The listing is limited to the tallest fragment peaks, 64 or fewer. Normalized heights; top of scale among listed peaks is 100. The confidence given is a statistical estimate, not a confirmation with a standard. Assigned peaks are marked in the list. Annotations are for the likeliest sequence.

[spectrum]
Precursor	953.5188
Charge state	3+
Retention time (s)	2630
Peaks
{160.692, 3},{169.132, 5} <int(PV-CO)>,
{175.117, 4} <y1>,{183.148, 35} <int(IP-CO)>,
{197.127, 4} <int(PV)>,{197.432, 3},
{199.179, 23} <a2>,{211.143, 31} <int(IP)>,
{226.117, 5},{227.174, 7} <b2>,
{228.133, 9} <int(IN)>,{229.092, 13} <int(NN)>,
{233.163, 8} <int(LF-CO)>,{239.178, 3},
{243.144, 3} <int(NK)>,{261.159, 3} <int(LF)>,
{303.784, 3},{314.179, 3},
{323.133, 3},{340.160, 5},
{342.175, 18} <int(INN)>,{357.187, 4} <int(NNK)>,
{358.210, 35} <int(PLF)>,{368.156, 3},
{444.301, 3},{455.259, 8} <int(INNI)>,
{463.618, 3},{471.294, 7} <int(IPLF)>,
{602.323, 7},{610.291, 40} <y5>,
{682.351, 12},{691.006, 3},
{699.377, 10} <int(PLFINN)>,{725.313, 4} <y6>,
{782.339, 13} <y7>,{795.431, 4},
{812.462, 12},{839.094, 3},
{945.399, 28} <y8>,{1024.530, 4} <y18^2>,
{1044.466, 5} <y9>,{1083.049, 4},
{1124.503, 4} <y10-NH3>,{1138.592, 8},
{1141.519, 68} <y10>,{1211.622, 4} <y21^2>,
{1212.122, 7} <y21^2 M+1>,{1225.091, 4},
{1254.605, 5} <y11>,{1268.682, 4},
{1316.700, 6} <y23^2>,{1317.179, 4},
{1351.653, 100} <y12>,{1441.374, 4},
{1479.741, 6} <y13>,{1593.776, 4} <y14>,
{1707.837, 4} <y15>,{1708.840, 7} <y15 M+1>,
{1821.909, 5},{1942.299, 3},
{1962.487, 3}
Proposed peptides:
- LIPLFINNIINNKPLPVYGDGNYTR - confident
Precursor error: -5.1 ppm
Share of listed intensity explained: 82%
Bonds covered: 15 of 24
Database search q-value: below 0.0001
Observed mass: 2857.535 Da

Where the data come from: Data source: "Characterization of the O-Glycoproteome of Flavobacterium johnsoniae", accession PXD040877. Derived from Flavobacterium johnsoniae UW101. Sample conditions: strain: UW101; material: soluble fraction; extract: SDS-PAGE gel bands, trypsin digest. The proteins were cleaved with trypsin. The measurements were made on Orbitrap Fusion Lumos.